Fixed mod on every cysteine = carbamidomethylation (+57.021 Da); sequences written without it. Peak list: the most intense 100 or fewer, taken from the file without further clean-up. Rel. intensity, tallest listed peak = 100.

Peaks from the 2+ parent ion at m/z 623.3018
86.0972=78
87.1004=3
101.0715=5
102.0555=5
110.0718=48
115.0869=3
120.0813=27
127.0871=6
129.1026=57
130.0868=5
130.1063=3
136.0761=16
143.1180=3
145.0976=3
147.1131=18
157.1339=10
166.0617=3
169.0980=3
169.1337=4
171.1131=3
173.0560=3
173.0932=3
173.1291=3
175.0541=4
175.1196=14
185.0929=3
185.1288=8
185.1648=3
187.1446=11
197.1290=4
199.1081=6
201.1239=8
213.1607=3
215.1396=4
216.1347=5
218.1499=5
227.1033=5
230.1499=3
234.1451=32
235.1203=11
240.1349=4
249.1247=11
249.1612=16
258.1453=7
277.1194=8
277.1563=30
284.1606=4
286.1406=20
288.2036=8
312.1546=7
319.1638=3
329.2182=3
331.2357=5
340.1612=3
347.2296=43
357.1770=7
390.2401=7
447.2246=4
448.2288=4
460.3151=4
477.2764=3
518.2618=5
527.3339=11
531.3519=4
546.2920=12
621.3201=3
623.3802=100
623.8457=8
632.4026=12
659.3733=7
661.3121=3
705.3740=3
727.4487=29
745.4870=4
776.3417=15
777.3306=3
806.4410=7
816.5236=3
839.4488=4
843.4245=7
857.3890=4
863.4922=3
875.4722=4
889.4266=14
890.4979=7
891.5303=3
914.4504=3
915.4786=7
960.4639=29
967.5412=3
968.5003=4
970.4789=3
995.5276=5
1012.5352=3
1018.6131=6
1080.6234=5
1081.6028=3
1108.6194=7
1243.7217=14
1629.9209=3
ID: DGLALS[Formyl]DEEIR
Match probability: 0.90
PTMs: formylation on S6
Mass error: +0.5 ppm
Explained intensity: 22%
Bonds covered: 8 of 10
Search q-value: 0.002
Protein: Thymidine phosphorylase (deoA, A0A7H8UCJ4)
Protein positions: 13-23
Species: Enterobacter cloacae
Identified fragments:
  86.0972 Imm-L/I
  87.1004 Imm-L/I iso1
  102.0555 Imm-E
  173.0560 b2
  175.1196 y1
  258.1453 a3
  286.1406 b3
  288.2036 y2
  357.1770 b4
  546.2920 y4
  661.3121 y5
  776.3417 y6
  889.4266 y7
  960.4639 y8

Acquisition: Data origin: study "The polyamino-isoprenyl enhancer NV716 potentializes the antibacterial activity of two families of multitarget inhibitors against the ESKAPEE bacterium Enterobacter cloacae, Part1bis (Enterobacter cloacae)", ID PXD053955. Sampled organism(s): Enterobacter cloacae. Sample details: strain: ATCC 23355; material: cell lysate; extract: streptavidin enrichment of click-labelled proteins. Proteolysis was carried out with trypsin. Instrument for these spectra: Q Exactive Plus. Fragments with a clear isotope pattern were recalculated as singly charged ions.